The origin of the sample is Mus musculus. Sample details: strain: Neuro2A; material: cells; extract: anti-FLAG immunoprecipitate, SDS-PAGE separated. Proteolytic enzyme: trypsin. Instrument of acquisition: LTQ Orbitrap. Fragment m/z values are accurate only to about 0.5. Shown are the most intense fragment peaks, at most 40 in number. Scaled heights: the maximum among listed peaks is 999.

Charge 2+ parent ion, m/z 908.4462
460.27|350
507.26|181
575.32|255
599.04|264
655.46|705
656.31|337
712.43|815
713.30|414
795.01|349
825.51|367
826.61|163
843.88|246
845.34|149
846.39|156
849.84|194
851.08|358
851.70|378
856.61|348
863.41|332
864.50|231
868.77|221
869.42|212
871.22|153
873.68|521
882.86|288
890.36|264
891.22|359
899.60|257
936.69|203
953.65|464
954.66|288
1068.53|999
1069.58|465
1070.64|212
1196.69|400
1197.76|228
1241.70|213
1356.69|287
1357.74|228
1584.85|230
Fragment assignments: [(460.27, "y4"), (507.26, "b4"), (575.32, "y5"), (599.04, "y10(2+)"), (655.46, "y11(2+)"), (712.43, "y6"), (713.30, "y6 13C"), (825.51, "y7"), (826.61, "y7 13C"), (846.39, "b7-NH3"), (851.08, "y14(2+)"), (863.41, "b7"), (864.50, "b7 13C"), (899.60, "precursor-H2O(2+)"), (953.65, "y8"), (954.66, "y8 13C"), (1068.53, "y9"), (1069.58, "y9 13C"), (1196.69, "y10"), (1197.76, "y10 13C"), (1241.70, "b10"), (1356.69, "b11"), (1357.74, "b11 13C"), (1584.85, "b13")]
Putative IDs:
* DIYDLKDQIHDVEGR (almost certain)
Modifications: none
Elemental formula: C78H122N22O28
Error: -1.1 ppm
Matched intensity: 66%
Bond coverage: 10 of 14
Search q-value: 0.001
Species: Mus musculus